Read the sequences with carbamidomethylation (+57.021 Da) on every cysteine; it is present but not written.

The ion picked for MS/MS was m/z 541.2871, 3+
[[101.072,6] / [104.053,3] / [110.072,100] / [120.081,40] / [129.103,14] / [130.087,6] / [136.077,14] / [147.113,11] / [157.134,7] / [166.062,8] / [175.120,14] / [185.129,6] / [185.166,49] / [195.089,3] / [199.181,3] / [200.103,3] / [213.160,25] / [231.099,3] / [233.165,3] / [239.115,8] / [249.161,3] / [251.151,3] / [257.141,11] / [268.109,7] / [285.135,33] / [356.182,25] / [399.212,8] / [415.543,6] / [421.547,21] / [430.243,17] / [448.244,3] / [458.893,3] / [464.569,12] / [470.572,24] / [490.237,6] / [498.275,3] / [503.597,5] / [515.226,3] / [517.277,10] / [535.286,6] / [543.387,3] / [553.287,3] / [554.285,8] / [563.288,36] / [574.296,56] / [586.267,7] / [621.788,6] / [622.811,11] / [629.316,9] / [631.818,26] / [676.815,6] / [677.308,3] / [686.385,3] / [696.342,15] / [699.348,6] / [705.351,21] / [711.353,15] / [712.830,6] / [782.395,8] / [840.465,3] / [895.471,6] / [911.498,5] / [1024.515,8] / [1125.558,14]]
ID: LVFHTQ[Deamidated]LAHGSPTGR
Match confidence: 99%
Other possibilities: n/a
Modified residues: deamidation on Q6; Theoretical neutral mass: 1620.8372 Da; Precursor mass error: +1.4 ppm; Matched intensity: 79%; Backbone bonds with an ion: 11 of 14; Protein match: PDZ domain-containing protein GIPC1 (GIPC1, O14908); Residues: 58-72; Protein's organism: Homo sapiens; Stretches of unproven order: L1-V2, P12-G14
Ions assigned:
  110.072 imm H
  574.296 y6+
  185.166 a2+
  120.081 imm F
  563.288 y11++
  285.135 int(FH)
  631.818 y12++
  356.182 y7++
  213.160 b2+
  470.572 y13+++
  421.547 y12+++
  705.351 y13++
  430.243 y4+
  711.353 y7+
  696.342 y13-H2O++
  175.120 y1+
  1125.558 y11+
  257.141 int(FH-CO)
  622.811 y12-H2O++
  517.277 y5+
  1024.515 y10+
  782.395 y8+
  239.115 int(HT)
  554.285 y11-H2O++
  157.134 int(LA-CO)
  895.471 y9+
  185.129 int(LA)
  535.286 parent-H2O+++
  911.498 b8+
  448.244 y9++
  840.465 b7+
  195.089 int(HG)
  231.099 int(TQ[Deamidated])
  515.226 int(FHTQ[Deamidated])
  553.287 b10++

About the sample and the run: Sample species: Homo sapiens. The sample: material: cells; extract: HLA class I bound peptides (immunoprecipitation); fraction: SCX fraction 3. Precursor fragmentation: HCD.